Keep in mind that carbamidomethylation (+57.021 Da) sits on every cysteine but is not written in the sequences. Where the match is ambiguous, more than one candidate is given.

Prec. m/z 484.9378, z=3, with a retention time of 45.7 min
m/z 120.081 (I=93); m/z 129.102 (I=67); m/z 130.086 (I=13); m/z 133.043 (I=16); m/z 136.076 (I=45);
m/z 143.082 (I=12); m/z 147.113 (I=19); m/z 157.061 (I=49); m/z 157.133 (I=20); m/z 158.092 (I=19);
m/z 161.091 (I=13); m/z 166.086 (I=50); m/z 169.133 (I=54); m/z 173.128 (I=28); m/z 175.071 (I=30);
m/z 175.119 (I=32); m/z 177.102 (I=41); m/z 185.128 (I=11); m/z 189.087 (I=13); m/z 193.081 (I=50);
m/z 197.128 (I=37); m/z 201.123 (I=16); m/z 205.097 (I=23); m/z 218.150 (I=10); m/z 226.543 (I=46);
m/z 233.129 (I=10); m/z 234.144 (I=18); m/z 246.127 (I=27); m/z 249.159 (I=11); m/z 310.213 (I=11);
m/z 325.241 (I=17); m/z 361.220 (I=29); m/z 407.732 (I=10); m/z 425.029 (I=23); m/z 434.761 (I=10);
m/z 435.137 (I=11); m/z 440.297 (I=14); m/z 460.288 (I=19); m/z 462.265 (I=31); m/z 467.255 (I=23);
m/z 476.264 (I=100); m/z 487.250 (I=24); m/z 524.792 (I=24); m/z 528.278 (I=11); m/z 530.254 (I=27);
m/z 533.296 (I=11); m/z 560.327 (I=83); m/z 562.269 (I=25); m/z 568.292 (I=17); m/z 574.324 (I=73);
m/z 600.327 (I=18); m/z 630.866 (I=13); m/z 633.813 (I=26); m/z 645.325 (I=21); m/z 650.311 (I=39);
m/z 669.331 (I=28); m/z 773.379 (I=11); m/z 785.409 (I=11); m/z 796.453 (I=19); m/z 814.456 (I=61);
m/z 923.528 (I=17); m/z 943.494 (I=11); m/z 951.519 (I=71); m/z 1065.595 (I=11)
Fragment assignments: 193.081 y2 | 440.297 b4 | 600.327 b5 | 814.456 b7 | 407.732 b7 2+ | 951.519 b8 | 476.264 b8 2+ | 524.792 b9 2+ | 574.324 b10 2+ | 630.866 b11 2+ | 175.071 y2-H2O | 120.081 b2-NH3 2+ | 796.453 b7-H2O | 467.255 b8-H2O 2+ | 923.528 a8 | 310.213 int PVL | 133.043 imm. C(cam)
Proposed peptide: RVIACITHPVLSS
Probability correct: 99%
Formula: C63H109N19O18S | Theoretical neutral mass: 1451.7919 Da | Intensity explained: 35%

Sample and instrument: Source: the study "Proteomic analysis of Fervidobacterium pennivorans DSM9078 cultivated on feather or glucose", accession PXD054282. This one is from Fervidobacterium pennivorans DSM 9078. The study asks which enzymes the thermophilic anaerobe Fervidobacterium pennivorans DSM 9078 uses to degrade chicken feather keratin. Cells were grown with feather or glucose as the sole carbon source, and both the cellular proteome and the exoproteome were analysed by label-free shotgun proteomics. Experimental condition: strain: DSM 9078; genome: CP003260. Digest: trypsin. Source instrument: Orbitrap Exploris 480.